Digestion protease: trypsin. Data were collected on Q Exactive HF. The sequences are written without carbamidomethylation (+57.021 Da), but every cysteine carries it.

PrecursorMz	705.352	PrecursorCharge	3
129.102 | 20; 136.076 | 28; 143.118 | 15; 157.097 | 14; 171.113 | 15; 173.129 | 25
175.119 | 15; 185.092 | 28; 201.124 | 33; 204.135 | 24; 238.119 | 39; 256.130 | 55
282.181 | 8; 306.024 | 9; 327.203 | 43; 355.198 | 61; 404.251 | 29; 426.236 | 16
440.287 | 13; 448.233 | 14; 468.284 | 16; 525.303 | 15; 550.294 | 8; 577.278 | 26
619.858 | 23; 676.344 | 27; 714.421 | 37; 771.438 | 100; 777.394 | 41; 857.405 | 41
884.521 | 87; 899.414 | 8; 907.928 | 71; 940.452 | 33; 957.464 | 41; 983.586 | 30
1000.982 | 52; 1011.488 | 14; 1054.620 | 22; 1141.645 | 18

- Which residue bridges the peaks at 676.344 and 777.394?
  The distance between the peaks is 101.050, which fits the residue mass of threonine (T), 101.048.

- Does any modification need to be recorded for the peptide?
  None to report.

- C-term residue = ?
  The residue is arginine (R).

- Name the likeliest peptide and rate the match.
  LSVTATRENMAYTVECLR
Chance of being right: 0.99

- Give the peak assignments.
  Imm-Y at 136.076; a2+ at 173.129; y1+ at 175.119; b2+ at 201.124; b3-H2O+ at 282.181; y3+ at 448.233; y4+ at 577.278; y5+ at 676.344; y6+ at 777.394; y14++ at 857.405; y15-NH3++ at 899.414; y15++ at 907.928; y7+ at 940.452; y16++ at 957.464; y17++ at 1000.982; y8+ at 1011.488
Likely co-fragmented peptide: VAPSAVLGPNVSIGK (2+), giving b2+ at 171.113; y2+ at 204.135; b4+ at 355.198; y4+ at 404.251; b5+ at 426.236; b6+ at 525.303; y8+ at 771.438; y9+ at 884.521; y10+ at 983.586; y11+ at 1054.620